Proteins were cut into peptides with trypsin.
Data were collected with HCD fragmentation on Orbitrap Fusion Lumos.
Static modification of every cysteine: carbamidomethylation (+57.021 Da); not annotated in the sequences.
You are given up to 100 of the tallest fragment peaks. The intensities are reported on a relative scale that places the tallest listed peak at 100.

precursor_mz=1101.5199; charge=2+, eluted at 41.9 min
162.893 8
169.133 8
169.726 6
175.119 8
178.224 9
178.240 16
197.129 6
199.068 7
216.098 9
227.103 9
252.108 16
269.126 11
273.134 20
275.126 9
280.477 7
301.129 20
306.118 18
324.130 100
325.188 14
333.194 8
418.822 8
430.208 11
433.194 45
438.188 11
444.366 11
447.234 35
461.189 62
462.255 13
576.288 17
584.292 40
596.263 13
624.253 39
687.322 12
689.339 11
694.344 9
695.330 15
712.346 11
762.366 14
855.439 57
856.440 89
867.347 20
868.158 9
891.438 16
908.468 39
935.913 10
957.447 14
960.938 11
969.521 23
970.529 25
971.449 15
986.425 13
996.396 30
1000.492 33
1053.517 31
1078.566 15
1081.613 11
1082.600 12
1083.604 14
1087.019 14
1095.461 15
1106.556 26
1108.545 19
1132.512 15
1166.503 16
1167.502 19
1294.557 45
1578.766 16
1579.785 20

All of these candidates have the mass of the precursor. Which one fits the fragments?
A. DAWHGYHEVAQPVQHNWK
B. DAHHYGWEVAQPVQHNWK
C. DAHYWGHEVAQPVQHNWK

Which one? B, DAHHYGWEVAQPVQHNWK. b and y ions matched to peaks: 10 for A, 14 for B and 11 for C.

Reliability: secure
Identified fragments:
* 306.118 = b3-H2O
* 324.130 = b3
* 325.188 = QPV internal
* 333.194 = y2
* 430.208 = y3-NH3
* 433.194 = a4
* 438.188 = HHY internal
* 447.234 = y3
* 461.189 = b4
* 576.288 = PVQHN internal
* 584.292 = y4
* 624.253 = b5
* 695.330 = y5-NH3
* 712.346 = y5
* 762.366 = PVQHNW internal
* 867.347 = b7
* 891.438 = y7-NH3
* 908.468 = y7
* 996.396 = b8
* 1095.461 = b9
* 1166.503 = b10
* 1167.502 = b10 isotope
* 1294.557 = b11
* 1578.766 = y13